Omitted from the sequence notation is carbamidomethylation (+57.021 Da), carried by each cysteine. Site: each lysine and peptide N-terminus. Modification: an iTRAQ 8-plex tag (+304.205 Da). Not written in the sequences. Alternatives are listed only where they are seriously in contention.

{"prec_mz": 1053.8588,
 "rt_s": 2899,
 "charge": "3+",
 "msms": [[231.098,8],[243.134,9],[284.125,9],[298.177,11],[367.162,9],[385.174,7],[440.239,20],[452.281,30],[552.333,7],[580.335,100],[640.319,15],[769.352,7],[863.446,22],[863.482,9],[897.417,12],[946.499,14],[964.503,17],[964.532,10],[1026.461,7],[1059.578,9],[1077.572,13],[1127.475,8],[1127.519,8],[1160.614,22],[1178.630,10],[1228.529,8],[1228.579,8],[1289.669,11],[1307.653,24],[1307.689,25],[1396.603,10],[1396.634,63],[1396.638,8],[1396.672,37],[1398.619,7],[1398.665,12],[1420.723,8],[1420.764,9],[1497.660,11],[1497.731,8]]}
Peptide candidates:
1. FQPGETLTEILETPATTEQEAEHQR (99%)
Modifications: only the fixed ones
Elemental formula: C129[13C]7H215N36[15N]O49
Theoretical neutral mass: 3158.5675 Da
Bond coverage: 16 of 24
Species: Felis catus
Observed mass: 3158.555 Da
Identified fragments:
440.239  y3
640.319  y5
769.352  y6
897.417  y7
1026.461  y8
1127.519  y9
1228.579  y10
1396.638  y12
452.281  b1
580.335  b2
863.446  b5
964.503  b6
1077.572  b7
1178.630  b8
1307.689  b9
1420.764  b10
946.499  b6-H2O
1059.578  b7-H2O
1160.614  b8-H2O
1289.669  b9-H2O
231.098  int(ET)
243.134  int(EI)
284.125  int(PGE)
385.174  int(PGET)

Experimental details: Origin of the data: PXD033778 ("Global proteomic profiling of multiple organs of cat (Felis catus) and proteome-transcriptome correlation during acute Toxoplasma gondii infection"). The biological source of the sample is Felis catus. Recorded for this sample: time: 7 days post-infection. Digest: trypsin. The mass spectrometer used for acquisition was TripleTOF 5600.